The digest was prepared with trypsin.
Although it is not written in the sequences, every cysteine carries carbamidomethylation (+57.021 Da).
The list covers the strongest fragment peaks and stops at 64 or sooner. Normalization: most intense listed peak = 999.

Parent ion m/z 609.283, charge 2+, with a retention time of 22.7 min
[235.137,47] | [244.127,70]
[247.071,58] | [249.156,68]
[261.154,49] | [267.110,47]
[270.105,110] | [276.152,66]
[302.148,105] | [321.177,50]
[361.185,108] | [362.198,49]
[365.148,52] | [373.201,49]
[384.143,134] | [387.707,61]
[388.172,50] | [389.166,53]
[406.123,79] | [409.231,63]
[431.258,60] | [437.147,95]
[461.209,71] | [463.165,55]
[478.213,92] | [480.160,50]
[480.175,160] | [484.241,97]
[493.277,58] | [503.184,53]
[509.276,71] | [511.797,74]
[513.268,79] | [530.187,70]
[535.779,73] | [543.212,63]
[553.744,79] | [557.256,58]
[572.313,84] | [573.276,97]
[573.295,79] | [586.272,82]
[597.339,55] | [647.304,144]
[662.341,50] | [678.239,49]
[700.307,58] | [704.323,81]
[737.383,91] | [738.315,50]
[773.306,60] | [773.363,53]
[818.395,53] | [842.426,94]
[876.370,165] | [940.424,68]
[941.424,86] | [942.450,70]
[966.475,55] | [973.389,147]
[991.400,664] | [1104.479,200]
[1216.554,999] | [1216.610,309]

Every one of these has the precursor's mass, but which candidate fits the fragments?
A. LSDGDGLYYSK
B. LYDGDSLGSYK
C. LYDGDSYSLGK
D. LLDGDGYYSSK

D, i.e. LLDGDGYYSSK.

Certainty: near certain
Peak identities:
y3	321.177
y4	484.241
y5	647.304
y6	704.323
y8	876.370
y9-H2O	973.389
y9	991.400
y10	1104.479